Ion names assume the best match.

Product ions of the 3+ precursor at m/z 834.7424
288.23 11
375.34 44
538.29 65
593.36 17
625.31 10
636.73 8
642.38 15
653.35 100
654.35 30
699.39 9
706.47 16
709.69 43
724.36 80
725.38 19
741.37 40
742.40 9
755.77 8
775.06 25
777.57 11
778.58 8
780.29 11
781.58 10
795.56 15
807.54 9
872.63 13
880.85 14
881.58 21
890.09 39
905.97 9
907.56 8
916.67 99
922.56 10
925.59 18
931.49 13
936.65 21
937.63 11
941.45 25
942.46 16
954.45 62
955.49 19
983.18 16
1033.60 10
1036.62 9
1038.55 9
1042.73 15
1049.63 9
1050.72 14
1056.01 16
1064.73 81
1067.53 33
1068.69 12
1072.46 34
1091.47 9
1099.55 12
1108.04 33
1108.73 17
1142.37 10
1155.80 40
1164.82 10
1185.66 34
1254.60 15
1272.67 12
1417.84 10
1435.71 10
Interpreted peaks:
288.23,y2
375.34,y3
538.29,y4
593.36,b11++
625.31,b6-NH3
636.73,b12++
642.38,b6
653.35,y5
654.35,y5 isotope
724.36,y6
725.38,y6 isotope
741.37,b7
742.40,b7 isotope
775.06,b14++
781.58,y13++
881.58,y15++
890.09,b16++
916.67,b17-H2O++
925.59,b17++
941.45,b9
942.46,b9 isotope
954.45,y8
955.49,y8 isotope
983.18,b18++
1064.73,b19++
1067.53,y9
1068.69,y9 isotope
1072.46,b10
1108.04,b20++
1155.80,b21-H2O++
1164.82,b21++
1185.66,b11
1254.60,b12-H2O
1272.67,b12
1435.71,b13
Top hit: SNAQQIVAEMLSYLETADYSIR, probability 0.99
PTMs: none
Mass error: -2.2 ppm
Share of listed intensity explained: 75%
Bonds covered: 14 of 21
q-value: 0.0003

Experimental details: The study's record names Mus musculus and Rattus norvegicus. The sample: method: Orbitrap Elite, nanoLC-MS/MS, CID top-10, positive; genotype: Noelin-1/2/3 triple knockout; treatment: affinity purification with anti-GluA1-4 antibody mix. Proteins were digested with trypsin. Fragmentation was done with CID. Fragments were measured at unit resolution, so match them within 0.5 m/z.